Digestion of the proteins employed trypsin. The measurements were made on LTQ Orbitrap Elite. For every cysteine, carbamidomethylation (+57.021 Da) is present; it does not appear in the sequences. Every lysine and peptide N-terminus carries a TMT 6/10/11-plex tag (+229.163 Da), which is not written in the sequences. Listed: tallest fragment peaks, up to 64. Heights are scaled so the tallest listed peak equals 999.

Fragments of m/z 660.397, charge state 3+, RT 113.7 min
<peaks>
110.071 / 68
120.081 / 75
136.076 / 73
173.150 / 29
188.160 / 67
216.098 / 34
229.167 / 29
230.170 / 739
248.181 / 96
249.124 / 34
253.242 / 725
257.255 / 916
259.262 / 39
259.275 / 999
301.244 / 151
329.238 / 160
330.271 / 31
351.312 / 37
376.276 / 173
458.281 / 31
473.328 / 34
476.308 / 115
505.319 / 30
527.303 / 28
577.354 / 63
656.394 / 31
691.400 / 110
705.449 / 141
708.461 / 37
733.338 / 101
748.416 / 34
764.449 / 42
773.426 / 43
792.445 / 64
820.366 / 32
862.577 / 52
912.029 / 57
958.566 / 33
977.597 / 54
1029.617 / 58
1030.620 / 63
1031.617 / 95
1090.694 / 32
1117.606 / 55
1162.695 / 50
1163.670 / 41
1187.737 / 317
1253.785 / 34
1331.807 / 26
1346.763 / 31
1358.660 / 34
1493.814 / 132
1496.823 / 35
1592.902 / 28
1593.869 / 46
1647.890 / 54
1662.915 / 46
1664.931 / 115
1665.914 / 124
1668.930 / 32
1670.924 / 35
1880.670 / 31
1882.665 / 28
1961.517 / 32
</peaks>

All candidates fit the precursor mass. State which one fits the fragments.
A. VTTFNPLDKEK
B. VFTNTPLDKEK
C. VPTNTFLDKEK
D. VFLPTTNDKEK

B

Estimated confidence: very high, 99%
What each peak is:
376.276 → y1
505.319 → y2
862.577 → y3
977.597 → y4
1090.694 → y5
1187.737 → y6
329.238 → b1
476.308 → b2
577.354 → b3
691.400 → b4
792.445 → b5
1117.606 → b8
301.244 → a1
764.449 → a5
120.081 → immonium F
230.170 → cleaved tag